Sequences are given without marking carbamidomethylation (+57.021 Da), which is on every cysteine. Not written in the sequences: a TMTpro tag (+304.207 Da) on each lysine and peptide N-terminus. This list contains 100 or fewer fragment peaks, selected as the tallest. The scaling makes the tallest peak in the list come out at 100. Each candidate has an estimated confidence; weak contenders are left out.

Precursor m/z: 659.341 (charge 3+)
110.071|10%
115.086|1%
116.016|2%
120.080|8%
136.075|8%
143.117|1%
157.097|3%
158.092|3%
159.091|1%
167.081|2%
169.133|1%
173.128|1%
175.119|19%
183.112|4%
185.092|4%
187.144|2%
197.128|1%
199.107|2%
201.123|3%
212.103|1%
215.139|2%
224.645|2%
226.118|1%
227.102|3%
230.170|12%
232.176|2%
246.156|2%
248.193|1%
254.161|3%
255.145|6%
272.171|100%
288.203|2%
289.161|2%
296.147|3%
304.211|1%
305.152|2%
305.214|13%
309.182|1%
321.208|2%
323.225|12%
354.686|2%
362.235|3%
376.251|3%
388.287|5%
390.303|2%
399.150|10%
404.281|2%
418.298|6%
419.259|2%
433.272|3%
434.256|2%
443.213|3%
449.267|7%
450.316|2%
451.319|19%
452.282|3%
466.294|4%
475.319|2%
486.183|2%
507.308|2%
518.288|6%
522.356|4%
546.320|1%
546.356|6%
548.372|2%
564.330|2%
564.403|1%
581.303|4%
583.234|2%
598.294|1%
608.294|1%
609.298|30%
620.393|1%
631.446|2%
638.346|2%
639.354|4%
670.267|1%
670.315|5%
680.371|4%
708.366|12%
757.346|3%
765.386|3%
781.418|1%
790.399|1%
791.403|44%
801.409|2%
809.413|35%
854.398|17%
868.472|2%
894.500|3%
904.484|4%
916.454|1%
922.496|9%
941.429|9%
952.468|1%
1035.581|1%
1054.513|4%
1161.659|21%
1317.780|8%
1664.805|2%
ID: GSCVTLLSPSPEGDPR
Reliability: firm
Mods: only the fixed ones
Share of listed intensity explained: 63%
Cleavages seen: 12 of 15
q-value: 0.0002
Protein: Endoglin (Eng, Q63961)
Location: 514-529
Residues whose order the peaks leave open: P11-D14
Ions assigned:
175.119,y1 +R
272.171,y2 +P
670.315,y6
757.346,y7 +S
854.398,y8 +P
941.429,y9 +S
1054.513,y10 +L
362.235,b1 +G
449.267,b2 +S
609.298,b3 +C
708.366,b4 +V
809.413,b5 +T
922.496,b6 +L
1035.581,b7 +L
158.092,y1-NH3
254.161,y2-H2O
255.145,y2-NH3
791.403,b5-H2O
904.484,b6-H2O
581.303,a3
680.371,a4
781.418,a5
894.500,a6
157.097,internal-SP-CO
167.081,internal-SP-H2O
173.128,internal-VT-CO
183.112,internal-VT-H2O
185.092,internal-SP
187.144,internal-TL-CO
197.128,internal-TL-H2O
199.107,internal-PE-CO
201.123,internal-VT
215.139,internal-TL
227.102,internal-PE
399.150,internal-PEGD
583.234,internal-PSPEGD
305.214,cleaved tag

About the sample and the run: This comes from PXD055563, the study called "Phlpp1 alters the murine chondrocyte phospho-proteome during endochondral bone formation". Derived from Mus musculus. Experimental condition: material: chondrocytes; extract: total protein (unenriched); fraction: 01. Digestion of the proteins employed trypsin. Data acquired on Orbitrap Fusion Lumos.